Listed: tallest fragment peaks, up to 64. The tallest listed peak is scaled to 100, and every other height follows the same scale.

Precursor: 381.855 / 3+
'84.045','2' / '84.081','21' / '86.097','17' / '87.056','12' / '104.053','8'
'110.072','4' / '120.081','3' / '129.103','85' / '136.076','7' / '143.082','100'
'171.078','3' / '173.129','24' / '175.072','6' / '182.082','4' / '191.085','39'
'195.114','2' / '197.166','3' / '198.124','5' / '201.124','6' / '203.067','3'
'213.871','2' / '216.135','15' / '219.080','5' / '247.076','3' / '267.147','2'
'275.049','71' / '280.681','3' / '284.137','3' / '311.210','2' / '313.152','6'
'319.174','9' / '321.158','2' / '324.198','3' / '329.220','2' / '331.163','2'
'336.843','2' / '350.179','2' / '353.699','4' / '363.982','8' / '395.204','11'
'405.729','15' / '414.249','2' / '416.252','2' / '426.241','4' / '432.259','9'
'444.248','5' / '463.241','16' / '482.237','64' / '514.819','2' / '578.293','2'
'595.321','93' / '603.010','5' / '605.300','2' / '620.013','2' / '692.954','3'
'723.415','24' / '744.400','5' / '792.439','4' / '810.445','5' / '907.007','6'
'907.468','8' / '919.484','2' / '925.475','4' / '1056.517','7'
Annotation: immonium K-NH3 = 84.08, immonium L/I = 86.10, immonium M = 104.05, immonium Y = 136.08, int(LS-CO) = 173.13, int(DS-CO) = 175.07, y1 = 182.08, a2 = 191.09, int(SK-H2O) = 198.12, int(LS) = 201.12, int(DS) = 203.07, int(SK) = 216.14, b2 = 219.08, int(MD) = 247.08, int(SKL-H2O) = 311.21, int(DSK-H2O) = 313.15, y2-NH3 = 321.16, int(SKL) = 329.22, int(DSK) = 331.16, y6-NH3(2+) = 353.70, y3 = 395.20, y7(2+) = 405.73, int(LSGR) = 414.25, int(SKLS) = 416.25, int(DSKL) = 444.25, y8(2+) = 463.24, y4 = 482.24, y5-NH3 = 578.29, y5 = 595.32, y6 = 723.42, y7-H2O = 792.44, y7 = 810.45, y8-H2O = 907.47, y8 = 925.48, y9 = 1056.52
Sequence: SMDSKLSGRY
How sure: 99%
Chemical formula: C47H78N14O17S | Calculated monoisotopic mass: 1142.5390 Da | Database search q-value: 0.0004 | Protein match: Small acidic protein (SMAP, O00193) | Position in protein: 87-96 | Species: Homo sapiens | Order taken from the database: G8-R9

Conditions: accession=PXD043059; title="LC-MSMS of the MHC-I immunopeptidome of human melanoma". Sample source (organism): Homo sapiens. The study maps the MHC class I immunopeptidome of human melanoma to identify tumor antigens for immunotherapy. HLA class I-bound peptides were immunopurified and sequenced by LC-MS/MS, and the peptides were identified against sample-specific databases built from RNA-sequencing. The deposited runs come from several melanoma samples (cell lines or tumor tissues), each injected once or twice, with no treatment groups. Experimental condition: extract: MHC class I immunoprecipitated peptides. The workflow contained no protease digestion step. The instrument in this experiment was orbitrap.